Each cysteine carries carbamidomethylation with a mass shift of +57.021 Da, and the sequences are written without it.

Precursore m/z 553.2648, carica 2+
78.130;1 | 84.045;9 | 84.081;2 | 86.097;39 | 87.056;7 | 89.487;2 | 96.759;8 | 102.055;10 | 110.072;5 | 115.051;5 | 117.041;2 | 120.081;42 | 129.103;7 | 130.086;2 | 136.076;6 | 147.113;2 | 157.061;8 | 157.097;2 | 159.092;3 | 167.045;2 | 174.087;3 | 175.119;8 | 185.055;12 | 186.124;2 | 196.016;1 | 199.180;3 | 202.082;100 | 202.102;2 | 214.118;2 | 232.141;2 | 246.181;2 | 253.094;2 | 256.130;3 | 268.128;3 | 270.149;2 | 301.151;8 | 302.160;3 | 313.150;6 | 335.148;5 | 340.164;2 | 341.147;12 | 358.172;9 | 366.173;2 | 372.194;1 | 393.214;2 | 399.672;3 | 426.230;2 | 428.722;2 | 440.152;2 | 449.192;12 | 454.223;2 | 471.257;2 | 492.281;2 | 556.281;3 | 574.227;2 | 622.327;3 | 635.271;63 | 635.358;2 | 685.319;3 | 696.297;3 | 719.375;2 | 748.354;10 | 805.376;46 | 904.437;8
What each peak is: 86.097 is Imm-L/I, 87.056 is Imm-N, 129.103 is int. VG-CO, 157.097 is int. VG, 159.092 is Imm-W, 174.087 is a2+, 175.119 is y1+, 185.055 is b2-NH3+, 186.124 is int. NV-CO, 202.082 is b2+, 214.118 is int. NV, 301.151 is b3+, 335.148 is y2+, 340.164 is b4-H2O+, 341.147 is b4-NH3+, 358.172 is b4+, 449.192 is y3+, 471.257 is b5+, 635.271 is y4+, 748.354 is y5+, 805.376 is y6+, 904.437 is y7+
Sequence: SNVGIWNCR (secure, 99%)
Mods: only the fixed ones
Bonds covered: 7 of 8
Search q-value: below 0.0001
Source protein: Ribosomal protein L37a (TRIADDRAFT_35714, B3RT83)
Position in protein: 50-58
Observed mass: 1104.515 Da
Residues whose order the peaks leave open: S1-N2

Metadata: The sample was prepared from Trichoplax sp. H2. The sample: material: whole animals. Protein digestion was performed with trypsin. The instrument in this experiment was Q Exactive; ions were fragmented by HCD.